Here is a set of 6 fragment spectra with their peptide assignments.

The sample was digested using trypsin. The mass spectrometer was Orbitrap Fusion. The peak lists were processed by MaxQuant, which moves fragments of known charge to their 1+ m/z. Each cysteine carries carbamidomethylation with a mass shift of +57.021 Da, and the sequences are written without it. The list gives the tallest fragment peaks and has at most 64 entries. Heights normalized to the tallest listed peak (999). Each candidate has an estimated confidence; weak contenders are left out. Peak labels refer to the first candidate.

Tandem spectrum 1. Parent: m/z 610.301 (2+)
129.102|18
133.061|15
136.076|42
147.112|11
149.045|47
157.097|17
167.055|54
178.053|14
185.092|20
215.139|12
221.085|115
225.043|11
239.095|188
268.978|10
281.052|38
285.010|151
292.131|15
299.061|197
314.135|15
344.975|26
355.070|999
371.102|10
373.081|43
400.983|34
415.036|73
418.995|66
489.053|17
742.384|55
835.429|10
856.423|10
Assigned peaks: 129.102 = y_1-H2O, 147.112 = y_1, 157.097 = a_2, 185.092 = b_2, 314.135 = b_3, 835.429 = y_8
Best candidate: SPEAAGFDVAQK
Assignment confidence: 0.90
Modified residues: none
Share of listed intensity explained: 4%
Observed mass: 1218.587 Da

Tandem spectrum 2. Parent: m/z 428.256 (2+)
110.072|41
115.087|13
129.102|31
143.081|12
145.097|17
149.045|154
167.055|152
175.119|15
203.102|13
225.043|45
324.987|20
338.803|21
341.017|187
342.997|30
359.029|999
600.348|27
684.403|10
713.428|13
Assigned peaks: 115.087 = a_2, 129.102 = y_1-H2O, 143.081 = b_2, 600.348 = y_5, 713.428 = y_6
Best candidate: AALAERPK
Assignment confidence: 0.90
Modified residues: none
Share of listed intensity explained: 5%
Observed mass: 854.497 Da

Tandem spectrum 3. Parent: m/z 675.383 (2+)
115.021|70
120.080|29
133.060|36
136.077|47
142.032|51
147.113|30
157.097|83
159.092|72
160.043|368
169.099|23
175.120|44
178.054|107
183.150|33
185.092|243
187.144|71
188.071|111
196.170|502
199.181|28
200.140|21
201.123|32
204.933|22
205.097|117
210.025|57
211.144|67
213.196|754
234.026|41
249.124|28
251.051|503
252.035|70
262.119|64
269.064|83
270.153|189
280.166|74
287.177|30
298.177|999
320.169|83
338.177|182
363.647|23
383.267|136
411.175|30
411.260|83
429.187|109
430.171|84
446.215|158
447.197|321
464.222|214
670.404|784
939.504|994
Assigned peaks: 157.097 = a_2, 159.092 = imm W, 175.120 = y_1, 183.150 = int. PL-CO, 185.092 = b_2, 211.144 = int. PL, 280.166 = b_3-H2O, 298.177 = b_3, 383.267 = a_4, 411.260 = b_4, 670.404 = y_5, 939.504 = y_8
Best candidate: SPLIPGDPLVWR
Assignment confidence: 0.90
Modified residues: none
Share of listed intensity explained: 44%
Observed mass: 1348.751 Da

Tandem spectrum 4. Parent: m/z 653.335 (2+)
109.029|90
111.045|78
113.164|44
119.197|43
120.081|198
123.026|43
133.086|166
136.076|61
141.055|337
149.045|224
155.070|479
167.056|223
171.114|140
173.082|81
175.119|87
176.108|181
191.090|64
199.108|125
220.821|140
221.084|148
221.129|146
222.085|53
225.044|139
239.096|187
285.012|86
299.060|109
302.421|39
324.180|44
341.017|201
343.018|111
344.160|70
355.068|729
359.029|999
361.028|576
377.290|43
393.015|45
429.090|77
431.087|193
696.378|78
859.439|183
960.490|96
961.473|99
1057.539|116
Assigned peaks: 120.081 = imm F, 136.076 = imm Y, 175.119 = y_1, 221.129 = a_2, 696.378 = y_5, 859.439 = y_6, 960.490 = y_7, 1057.539 = y_8
Best candidate: FTPTYLNFFR
Assignment confidence: 0.90
Modified residues: none
Share of listed intensity explained: 13%
Observed mass: 1304.655 Da

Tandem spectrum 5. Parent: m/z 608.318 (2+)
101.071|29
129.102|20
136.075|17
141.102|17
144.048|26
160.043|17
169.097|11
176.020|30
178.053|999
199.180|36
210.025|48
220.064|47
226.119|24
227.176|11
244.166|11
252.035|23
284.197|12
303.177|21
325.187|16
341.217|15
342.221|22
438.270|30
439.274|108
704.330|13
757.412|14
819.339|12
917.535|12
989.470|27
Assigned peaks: 101.071 = imm Q, 199.180 = a_2, 227.176 = b_2, 284.197 = b_3, 303.177 = y_2, 704.330 = y_7, 989.470 = y_10
Best candidate: LIGLDAASGDQR
Assignment confidence: 0.90
Modified residues: none
Share of listed intensity explained: 9%
Observed mass: 1214.621 Da

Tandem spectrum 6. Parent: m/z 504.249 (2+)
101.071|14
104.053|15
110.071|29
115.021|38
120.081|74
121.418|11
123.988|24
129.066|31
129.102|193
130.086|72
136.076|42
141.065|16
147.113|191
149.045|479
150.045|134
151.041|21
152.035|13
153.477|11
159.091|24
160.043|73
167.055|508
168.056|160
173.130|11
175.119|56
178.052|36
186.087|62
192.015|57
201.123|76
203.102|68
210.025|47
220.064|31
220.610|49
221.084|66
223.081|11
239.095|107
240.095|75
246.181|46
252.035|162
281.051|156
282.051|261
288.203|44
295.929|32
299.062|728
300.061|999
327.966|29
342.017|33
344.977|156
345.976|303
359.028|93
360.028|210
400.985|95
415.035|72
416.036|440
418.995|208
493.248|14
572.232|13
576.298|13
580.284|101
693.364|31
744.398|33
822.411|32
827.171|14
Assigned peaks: 101.071 = imm Q, 120.081 = imm F, 175.119 = y_1, 186.087 = b_2, 493.248 = y_4, 580.284 = y_5, 693.364 = y_6, 822.411 = y_7
Best candidate: GQEISFNGR
Assignment confidence: 0.90
Modified residues: none
Share of listed intensity explained: 5%
Observed mass: 1006.483 Da